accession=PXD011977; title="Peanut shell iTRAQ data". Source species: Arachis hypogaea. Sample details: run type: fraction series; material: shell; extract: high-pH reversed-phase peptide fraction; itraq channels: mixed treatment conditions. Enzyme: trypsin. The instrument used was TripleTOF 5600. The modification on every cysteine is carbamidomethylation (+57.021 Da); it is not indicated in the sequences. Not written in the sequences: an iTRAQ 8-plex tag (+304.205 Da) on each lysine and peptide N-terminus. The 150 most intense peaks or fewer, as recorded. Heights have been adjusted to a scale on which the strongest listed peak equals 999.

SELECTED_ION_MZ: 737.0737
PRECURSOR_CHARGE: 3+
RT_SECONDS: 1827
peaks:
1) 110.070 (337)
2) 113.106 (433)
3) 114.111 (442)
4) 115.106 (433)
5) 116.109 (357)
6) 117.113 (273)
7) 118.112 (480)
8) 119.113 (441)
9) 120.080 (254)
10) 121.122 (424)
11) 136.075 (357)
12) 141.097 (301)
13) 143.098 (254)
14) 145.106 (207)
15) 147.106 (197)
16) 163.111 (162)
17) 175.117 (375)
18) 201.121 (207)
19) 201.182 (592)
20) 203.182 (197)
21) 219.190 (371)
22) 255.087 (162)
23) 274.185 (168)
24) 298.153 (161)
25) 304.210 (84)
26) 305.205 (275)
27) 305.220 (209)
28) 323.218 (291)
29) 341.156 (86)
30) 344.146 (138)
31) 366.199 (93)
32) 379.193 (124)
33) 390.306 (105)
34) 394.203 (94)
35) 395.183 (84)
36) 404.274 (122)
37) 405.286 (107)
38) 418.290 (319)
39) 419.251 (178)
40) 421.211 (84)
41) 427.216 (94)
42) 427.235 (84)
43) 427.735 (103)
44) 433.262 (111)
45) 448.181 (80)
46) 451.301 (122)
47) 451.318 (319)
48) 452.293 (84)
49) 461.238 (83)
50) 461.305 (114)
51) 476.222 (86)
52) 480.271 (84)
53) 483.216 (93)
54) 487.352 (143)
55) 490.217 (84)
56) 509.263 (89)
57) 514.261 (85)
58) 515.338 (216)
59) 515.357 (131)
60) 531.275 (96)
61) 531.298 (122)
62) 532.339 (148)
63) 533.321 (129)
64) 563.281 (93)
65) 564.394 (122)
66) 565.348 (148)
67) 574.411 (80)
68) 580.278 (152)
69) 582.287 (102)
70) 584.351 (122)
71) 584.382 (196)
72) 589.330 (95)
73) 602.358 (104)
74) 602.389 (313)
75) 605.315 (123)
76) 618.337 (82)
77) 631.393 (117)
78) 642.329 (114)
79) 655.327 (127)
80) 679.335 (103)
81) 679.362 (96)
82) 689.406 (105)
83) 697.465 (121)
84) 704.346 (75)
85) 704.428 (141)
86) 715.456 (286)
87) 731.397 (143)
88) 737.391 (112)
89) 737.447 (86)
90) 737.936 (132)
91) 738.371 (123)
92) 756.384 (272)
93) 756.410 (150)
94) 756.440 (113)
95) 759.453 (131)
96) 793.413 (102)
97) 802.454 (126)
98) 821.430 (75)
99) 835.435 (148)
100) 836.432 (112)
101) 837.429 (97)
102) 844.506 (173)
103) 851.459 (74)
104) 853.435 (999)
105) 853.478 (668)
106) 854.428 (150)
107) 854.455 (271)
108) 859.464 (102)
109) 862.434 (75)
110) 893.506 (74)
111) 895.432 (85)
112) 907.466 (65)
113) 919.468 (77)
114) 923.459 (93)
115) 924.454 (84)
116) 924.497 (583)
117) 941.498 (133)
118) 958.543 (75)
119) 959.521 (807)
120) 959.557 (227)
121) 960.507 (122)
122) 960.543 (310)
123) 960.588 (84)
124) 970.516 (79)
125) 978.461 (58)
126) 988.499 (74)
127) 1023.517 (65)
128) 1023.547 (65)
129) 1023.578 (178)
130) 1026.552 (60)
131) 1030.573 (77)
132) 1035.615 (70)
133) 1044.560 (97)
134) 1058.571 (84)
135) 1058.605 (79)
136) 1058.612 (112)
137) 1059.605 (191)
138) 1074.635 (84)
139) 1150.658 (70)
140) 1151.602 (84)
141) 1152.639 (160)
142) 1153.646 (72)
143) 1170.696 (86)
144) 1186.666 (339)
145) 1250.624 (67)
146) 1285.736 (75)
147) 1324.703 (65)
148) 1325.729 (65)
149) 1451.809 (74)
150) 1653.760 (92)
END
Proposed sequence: PLSIEDVQVAPPQAGEVR (99%)
Chemical formula: C90[13C]7H161N26[15N]O31; Share of listed intensity explained: 34%; Measured neutral mass: 2208.199 Da; Order taken from the database: P1-L2, P12-Q13, A14-E16
Labelled peaks: 113.106 reporter ion | 114.111 reporter ion | 115.106 reporter ion | 116.109 reporter ion | 117.113 reporter ion | 118.112 reporter ion | 119.113 reporter ion | 121.122 reporter ion | 175.117 y1 | 274.185 y2 | 344.146 internal-EDV | 427.235 y8²⁺ | 487.352 a2 | 514.261 y5-NH3 | 515.357 b2 | 531.298 y5 | 580.278 internal-PPQAGE | 584.382 b3-H2O | 602.389 b3 | 642.329 y6-NH3 | 697.465 b4-H2O | 715.456 b4 | 731.397 precursor-NH3³⁺ | 756.410 y7 | 835.435 y8-H2O | 836.432 y8-H2O M+1 | 837.429 y8-H2O M+2 | 844.506 b5 | 907.466 y9-NH3 | 924.497 y9 | 959.521 b6 | 1023.578 y10 | 1058.612 b7 | 1151.602 y11 | 1186.666 b8 | 1285.736 b9